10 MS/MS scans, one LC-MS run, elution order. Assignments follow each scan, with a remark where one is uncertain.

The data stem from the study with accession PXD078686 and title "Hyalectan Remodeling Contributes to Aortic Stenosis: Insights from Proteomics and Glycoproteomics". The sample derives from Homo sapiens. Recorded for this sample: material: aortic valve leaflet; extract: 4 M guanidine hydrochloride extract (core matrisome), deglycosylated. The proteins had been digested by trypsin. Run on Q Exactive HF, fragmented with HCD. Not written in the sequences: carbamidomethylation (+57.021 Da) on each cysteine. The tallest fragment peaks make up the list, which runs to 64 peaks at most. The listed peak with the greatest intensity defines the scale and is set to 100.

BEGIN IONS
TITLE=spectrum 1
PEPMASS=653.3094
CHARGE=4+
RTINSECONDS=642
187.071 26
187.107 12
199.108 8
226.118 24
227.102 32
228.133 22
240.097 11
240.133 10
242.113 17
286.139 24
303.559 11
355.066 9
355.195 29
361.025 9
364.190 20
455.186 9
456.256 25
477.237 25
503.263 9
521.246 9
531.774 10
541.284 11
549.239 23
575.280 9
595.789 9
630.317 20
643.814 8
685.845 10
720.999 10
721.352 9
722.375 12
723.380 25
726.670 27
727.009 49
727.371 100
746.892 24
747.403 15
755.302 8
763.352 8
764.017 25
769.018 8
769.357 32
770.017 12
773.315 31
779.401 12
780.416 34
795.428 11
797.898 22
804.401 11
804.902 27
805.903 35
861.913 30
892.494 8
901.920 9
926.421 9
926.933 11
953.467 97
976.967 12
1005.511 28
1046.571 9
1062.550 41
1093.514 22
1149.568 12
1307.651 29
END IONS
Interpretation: ADVEQNTEDN(+0.98)GKPEKPEPSSPSPR as its M+1 isotope (prob. 0.90)
Bond coverage: 12 of 23
From protein: Fibronectin type III domain-containing protein 1 (FNDC1, Q4ZHG4)
Taxon: Homo sapiens
Neutral mass: 2609.208 Da (M+1 peak)
Explained peaks: b2 (187.071), b3 (286.139), KPE internal (355.195), y7(2+) (364.190), y4 (456.256), y9(2+) (477.237), y10(2+) (541.284), y6 (630.317), y7 (727.371), y14(2+) (746.892), y15(2+) (804.401), y15(2+) 13C (804.902), y16(2+) (861.913), y9 (953.467), y18(2+) (976.967), y12 (1307.651)

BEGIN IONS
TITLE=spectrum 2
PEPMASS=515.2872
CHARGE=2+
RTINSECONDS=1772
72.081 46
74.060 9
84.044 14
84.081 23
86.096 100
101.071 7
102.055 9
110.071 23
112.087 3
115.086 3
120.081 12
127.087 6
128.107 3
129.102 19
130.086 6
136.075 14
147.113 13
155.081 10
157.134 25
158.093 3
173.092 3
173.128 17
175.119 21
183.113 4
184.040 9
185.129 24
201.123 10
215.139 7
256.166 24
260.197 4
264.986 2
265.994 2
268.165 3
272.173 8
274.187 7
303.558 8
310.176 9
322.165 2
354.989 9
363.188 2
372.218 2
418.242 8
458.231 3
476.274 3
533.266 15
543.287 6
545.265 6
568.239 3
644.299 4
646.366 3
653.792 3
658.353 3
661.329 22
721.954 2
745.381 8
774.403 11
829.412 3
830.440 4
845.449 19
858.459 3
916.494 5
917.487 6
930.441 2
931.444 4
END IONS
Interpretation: LAALQN(+0.98)SVGR (prob. 0.98)
Bond coverage: 7 of 9
From protein: Fibulin-7 (FBLN7, Q53RD9)
Taxon: Homo sapiens
Neutral mass: 1028.560 Da
Explained peaks: imm(V) (72.081), imm(Q-NH3) (84.044), imm(L/I) (86.096), imm(Q) (101.071), imm(R-NH3) (112.087), a2 (157.134), y1-NH3 (158.093), y1 (175.119), b2 (185.129), b3 (256.166), y6-H2O(2+) (322.165), y4 (418.242), y5 (533.266), y6-NH3 (644.299), y6 (661.329), y8 (845.449), y9 (916.494)

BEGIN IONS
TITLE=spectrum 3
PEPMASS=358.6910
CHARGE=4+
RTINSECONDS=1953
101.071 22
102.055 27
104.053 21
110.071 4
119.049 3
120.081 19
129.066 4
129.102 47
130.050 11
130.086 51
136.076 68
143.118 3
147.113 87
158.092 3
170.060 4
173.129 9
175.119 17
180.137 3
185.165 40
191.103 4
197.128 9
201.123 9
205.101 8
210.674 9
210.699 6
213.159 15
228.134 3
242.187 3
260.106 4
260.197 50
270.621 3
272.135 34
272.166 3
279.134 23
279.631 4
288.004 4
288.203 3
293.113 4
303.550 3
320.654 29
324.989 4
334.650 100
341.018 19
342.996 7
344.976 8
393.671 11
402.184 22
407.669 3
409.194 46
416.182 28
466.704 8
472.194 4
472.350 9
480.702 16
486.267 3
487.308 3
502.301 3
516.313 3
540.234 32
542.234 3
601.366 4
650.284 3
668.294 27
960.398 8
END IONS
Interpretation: RN(+0.98)HMQYEIVIK (prob. 0.90)
Bond coverage: 9 of 10
From protein: Inter-alpha-trypsin inhibitor heavy chain H1 (ITIH1, P19827)
Taxon: Homo sapiens
Neutral mass: 1430.735 Da
Explained peaks: imm(Q) (101.071), imm(E) (102.055), imm(M) (104.053), imm(H) (110.071), y1-H2O (129.102), y1-NH3 (130.086), imm(Y) (136.076), y1 (147.113), y3(2+) (180.137), IV-CO internal (185.165), b3(2+) (205.101), IV internal (213.159), y2-H2O (242.187), MQ internal (260.106), y2 (260.197), b4(2+) (270.621), b2 (272.135), YE internal (293.113), b5(2+) (334.650), b6-NH3(2+) (407.669), b3 (409.194), b6(2+) (416.182), b7-NH3(2+) (472.194), y4 (472.350), b7(2+) (480.702), b4 (540.234), b5-H2O (650.284), b5 (668.294), b7 (960.398)

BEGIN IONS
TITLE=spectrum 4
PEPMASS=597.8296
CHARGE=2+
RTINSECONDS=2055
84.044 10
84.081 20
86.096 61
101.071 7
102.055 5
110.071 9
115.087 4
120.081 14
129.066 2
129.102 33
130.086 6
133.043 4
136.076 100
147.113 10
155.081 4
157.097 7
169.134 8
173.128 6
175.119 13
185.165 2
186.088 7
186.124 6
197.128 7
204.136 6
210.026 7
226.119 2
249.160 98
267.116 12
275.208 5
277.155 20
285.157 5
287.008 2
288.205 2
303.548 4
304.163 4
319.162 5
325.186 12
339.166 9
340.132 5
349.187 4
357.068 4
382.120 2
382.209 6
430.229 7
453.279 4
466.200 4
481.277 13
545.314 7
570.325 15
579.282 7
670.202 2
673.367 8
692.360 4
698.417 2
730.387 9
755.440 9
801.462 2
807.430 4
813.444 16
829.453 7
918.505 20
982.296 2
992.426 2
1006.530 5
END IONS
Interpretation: YIYGKPVQGVA (prob. 0.75)
Neutral mass: 1193.645 Da
Explained peaks: imm(Q-NH3) (84.044), imm(K-NH3) (84.081), imm(L/I) (86.096), imm(Q) (101.071), GV-CO internal (129.102), imm(Y) (136.076), GV internal (157.097), PV-CO internal (169.134), QG internal (186.088), GK internal (186.124), PV internal (197.128), a2 (249.160), b2 (277.155), VQG internal (285.157), b5-H2O(2+) (304.163), PVQ internal (325.186), YGK internal (349.187), PVQG internal (382.209), KPVQ internal (453.279), PVQGV internal (481.277), y6 (570.325), y7 (698.417), y8 (755.440), y9 (918.505), b9 (1006.530)

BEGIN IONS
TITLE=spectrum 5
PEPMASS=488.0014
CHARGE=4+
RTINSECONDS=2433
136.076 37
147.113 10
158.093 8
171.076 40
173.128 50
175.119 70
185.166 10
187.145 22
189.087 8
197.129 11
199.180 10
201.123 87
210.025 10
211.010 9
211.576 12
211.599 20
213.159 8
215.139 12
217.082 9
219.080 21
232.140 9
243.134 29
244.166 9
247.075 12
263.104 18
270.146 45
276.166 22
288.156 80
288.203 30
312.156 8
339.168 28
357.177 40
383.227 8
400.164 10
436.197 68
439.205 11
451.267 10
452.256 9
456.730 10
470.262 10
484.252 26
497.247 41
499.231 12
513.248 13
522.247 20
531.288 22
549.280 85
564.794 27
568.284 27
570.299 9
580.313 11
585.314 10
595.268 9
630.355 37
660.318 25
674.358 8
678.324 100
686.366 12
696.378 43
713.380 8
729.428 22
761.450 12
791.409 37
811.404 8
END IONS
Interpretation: RPQDAKN(+0.98)TMILEICTR as its M+2 isotope (prob. 0.90)
Bond coverage: 12 of 15
From protein: Complement C3 (C3, P01024)
Taxon: Homo sapiens
Neutral mass: 1947.976 Da (M+2 peak)
Explained peaks: y1-NH3 (158.093), y1 (175.119), y2 (276.166), y3 (436.197), b8(2+) (456.730), y12(3+) (484.252), b4 (497.247), b9-H2O(2+) (513.248), b9(2+) (522.247), y4 (549.280), b5 (568.284), y5-H2O (660.318), y5 (678.324), b6 (696.378), y6 (791.409), b7 (811.404)

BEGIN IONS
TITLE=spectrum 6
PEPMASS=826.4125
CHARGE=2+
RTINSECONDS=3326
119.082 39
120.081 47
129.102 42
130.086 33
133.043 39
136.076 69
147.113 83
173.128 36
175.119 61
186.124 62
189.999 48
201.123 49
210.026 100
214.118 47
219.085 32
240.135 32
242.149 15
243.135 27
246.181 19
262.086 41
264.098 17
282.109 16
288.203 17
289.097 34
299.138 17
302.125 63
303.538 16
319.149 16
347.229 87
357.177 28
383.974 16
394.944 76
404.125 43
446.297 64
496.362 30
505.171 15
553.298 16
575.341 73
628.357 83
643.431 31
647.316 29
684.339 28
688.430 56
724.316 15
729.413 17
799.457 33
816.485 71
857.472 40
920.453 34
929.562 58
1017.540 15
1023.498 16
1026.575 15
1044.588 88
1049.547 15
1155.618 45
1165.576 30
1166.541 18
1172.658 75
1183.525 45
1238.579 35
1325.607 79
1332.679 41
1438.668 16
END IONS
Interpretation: NTTCQDLQIEVTVK as its M+3 isotope (prob. 0.50); or N(+0.98)TTCQDLQIEVTVK as its M+2 isotope (prob. 0.40)
The 1 Da shift has two readings: isotope or deamidation.
Neutral mass: 1650.810 Da (M+3 peak)
Explained peaks for the leading candidate: y1-H2O (129.102), y1-NH3 (130.086), imm(C(cam)) (133.043), y1 (147.113), y2 (246.181), b3-H2O (299.138), y3 (347.229), QDL internal (357.177), CQD internal (404.125), y4 (446.297), TCQD internal (505.171), y5 (575.341), y6 (688.430), y7-NH3 (799.457), y7 (816.485), y8 (929.562), y9-H2O (1026.575), y9 (1044.588), y10-NH3 (1155.618), y10 (1172.658), y11 (1332.679)

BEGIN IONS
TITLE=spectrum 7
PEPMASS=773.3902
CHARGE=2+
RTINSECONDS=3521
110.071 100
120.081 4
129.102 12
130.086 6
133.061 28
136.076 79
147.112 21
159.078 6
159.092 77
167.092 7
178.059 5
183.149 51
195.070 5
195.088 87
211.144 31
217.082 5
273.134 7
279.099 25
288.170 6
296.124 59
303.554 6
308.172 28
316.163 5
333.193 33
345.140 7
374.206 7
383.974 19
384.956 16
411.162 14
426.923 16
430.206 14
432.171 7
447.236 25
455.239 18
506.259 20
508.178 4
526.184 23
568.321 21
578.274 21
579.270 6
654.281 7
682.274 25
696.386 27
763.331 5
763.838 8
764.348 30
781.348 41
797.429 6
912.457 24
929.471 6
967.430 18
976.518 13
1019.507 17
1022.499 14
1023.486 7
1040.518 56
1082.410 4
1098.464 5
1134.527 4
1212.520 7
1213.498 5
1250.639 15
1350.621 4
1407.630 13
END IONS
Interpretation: GHLFLQTDQPIYN (prob. 0.99)
Bond coverage: 10 of 12
Neutral mass: 1544.766 Da
Explained peaks: imm(H) (110.071), imm(F) (120.081), y1 (133.061), imm(Y) (136.076), a2 (167.092), PI-CO internal (183.149), b2 (195.088), PI internal (211.144), TD internal (217.082), y2-NH3 (279.099), y2 (296.124), b3 (308.172), QTD internal (345.140), PIY internal (374.206), b4 (455.239), y4 (506.259), b5 (568.321), b6 (696.386), b7 (797.429), b8 (912.457), b9-H2O (1022.499), b9-NH3 (1023.486), b9 (1040.518), b11 (1250.639)

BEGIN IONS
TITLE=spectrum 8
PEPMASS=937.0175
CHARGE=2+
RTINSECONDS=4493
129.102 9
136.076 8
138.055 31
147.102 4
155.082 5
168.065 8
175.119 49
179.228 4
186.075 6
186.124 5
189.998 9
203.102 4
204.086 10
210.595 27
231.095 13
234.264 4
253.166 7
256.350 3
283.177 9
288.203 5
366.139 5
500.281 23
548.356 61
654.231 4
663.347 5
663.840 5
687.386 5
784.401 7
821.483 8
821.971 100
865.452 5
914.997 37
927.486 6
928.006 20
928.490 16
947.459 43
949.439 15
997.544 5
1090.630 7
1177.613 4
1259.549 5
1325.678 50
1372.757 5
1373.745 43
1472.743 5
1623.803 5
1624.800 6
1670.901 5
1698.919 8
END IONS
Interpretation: TELRPGETLNVN(+0.98)FLLR (prob. 0.99)
Bond coverage: 8 of 15
From protein: Complement C3 (C3, P01024)
Taxon: Homo sapiens
Neutral mass: 1872.020 Da
Explained peaks: PG internal (155.082), y1 (175.119), a2 (203.102), b2 (231.095), y2 (288.203), b4 (500.281), y4 (548.356), b12(2+) (663.347), y12(2+) (687.386), b14-H2O(2+) (784.401), y14(2+) (821.971), precursor-H2O(2+) (928.006), precursor-NH3(2+) (928.490), b9 (997.544), y9 (1090.630), b12 (1325.678), y12 (1373.745), b13 (1472.743), b15 (1698.919)

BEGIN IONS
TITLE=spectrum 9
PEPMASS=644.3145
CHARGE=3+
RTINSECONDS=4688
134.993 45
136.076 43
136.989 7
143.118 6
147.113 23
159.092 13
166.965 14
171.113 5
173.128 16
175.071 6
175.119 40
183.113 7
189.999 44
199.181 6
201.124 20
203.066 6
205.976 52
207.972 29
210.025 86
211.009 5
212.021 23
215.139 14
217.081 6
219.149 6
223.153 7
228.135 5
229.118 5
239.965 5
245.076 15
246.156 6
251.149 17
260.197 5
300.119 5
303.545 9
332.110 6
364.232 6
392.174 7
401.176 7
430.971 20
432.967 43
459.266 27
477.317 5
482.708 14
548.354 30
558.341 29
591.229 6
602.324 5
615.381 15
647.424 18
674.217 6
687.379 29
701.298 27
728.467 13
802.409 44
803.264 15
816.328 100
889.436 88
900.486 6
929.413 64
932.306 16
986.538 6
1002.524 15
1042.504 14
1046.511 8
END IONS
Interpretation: N(+0.98)NRWEDILSDEVNVAR (prob. 0.60); or NN(+0.98)RWEDILSDEVNVAR (prob. 0.40)
Same sequence; the site is what is uncertain.
From protein: Cartilage acidic protein 1 (CRTAC1, Q9NQ79)
Taxon: Homo sapiens
Neutral mass: 1929.922 Da
Explained peaks for the leading candidate: imm(W) (159.092), y1 (175.119), y2 (246.156), SDE internal (332.110), y4 (459.266), y5 (558.341), y6 (687.379), b5 (701.298), y7 (802.409), b6 (816.328), y8 (889.436), b7 (929.413), y9 (1002.524), b8 (1042.504)

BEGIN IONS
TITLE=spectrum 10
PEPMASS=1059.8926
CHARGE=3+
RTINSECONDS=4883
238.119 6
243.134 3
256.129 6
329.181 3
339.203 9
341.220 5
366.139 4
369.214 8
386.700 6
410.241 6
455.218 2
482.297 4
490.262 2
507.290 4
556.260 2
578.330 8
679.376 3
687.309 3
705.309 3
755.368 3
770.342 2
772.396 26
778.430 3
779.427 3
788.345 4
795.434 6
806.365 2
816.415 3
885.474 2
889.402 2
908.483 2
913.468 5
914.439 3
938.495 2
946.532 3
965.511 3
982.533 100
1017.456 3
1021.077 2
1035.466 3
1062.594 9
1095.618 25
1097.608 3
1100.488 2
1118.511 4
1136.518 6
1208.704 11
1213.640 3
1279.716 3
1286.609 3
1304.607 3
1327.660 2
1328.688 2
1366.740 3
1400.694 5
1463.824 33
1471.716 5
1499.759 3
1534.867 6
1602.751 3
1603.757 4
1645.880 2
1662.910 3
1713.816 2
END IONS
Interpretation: IEETTMTTQTPAPIQAPSAILPLPGQSVER as its M+1 isotope (prob. 0.99)
Bond coverage: 15 of 29
From protein: Inter-alpha-trypsin inhibitor heavy chain H4 (ITIH4, Q14624)
Taxon: Homo sapiens
Neutral mass: 3176.656 Da (M+1 peak)
Explained peaks: APS-H2O internal (238.119), b2 (243.134), APS internal (256.129), PIQ internal (339.203), PSAI internal (369.214), y7(2+) (386.700), APIQ internal (410.241), b4-H2O (455.218), PSAIL internal (482.297), y4 (490.262), PAPIQ internal (507.290), b5-H2O (556.260), PAPIQA internal (578.330), b6-H2O (687.309), b6 (705.309), y7-NH3 (755.368), y7 (772.396), b7-H2O (788.345), b7 (806.365), y8 (885.474), b8-H2O (889.402), y9-NH3 (965.511), y9 (982.533), b9-H2O (1017.456), y20(2+) (1021.077), b9 (1035.466), y21-H2O(2+) (1062.594), y10 (1095.618), b10-H2O (1118.511), b10 (1136.518), y11 (1208.704), b12-H2O (1286.609), b12 (1304.607), y14 (1463.824), y15 (1534.867), y16-NH3 (1645.880), y16 (1662.910), b16 (1713.816)